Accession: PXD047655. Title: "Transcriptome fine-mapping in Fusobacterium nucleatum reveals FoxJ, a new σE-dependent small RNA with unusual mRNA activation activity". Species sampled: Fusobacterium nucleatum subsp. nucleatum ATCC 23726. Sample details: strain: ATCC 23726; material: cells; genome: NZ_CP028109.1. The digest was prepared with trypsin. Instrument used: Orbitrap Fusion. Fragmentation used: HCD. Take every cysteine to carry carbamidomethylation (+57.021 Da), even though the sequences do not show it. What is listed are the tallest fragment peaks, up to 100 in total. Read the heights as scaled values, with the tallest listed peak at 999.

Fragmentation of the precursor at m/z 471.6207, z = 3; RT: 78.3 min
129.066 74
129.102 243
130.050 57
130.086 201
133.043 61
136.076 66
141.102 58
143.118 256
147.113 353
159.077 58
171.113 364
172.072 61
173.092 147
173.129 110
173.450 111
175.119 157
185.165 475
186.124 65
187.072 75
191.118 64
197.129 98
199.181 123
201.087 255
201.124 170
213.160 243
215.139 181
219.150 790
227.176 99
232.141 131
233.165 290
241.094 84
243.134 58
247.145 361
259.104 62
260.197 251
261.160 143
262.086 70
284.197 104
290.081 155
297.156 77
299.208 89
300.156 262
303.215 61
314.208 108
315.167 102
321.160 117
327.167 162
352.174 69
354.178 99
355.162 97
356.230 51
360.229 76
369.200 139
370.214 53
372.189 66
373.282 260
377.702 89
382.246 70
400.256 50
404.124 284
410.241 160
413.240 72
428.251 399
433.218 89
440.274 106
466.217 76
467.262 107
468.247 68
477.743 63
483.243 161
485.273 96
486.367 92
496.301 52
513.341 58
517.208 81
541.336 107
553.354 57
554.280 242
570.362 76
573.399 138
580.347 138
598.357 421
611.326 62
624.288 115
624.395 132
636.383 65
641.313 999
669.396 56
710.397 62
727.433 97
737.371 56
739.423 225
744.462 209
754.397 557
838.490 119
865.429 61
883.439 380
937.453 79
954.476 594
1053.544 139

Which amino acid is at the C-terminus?
Lysine, K.

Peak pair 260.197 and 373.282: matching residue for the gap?
The interval measures 113.085 and matches leucine or isoleucine (L/I), residue mass 113.084.

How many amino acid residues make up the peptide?
A total of 14 residues.

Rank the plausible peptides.
KGIELGAGNSILIK (99%)

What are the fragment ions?
- b6, 598.357
- b4, 428.251
- y1, 147.113
- y3, 373.282
- y2, 260.197
- y1-H2O, 129.102
- y7, 744.462
- y1-NH3, 130.086
- b4-H2O, 410.241
- b6-H2O, 580.347
- y5, 573.399
- b5, 541.336
- y7-NH3, 727.433
- y4, 486.367
- b3, 299.208
- a6, 570.362
- b2, 186.124
- a5, 513.341
- b3-H2O++, 141.102
- b7, 669.396
- a4, 400.256
Another precursor seems to contribute: VFIVAEISANHGR (3+, m/z 471.59): y1 175.119, y2 232.141, b2 247.145, b3 360.229, y3 369.200, y4 483.243, y5 554.280, y6 641.313, y7 754.397, y8 883.439, y9 954.476, y10 1053.544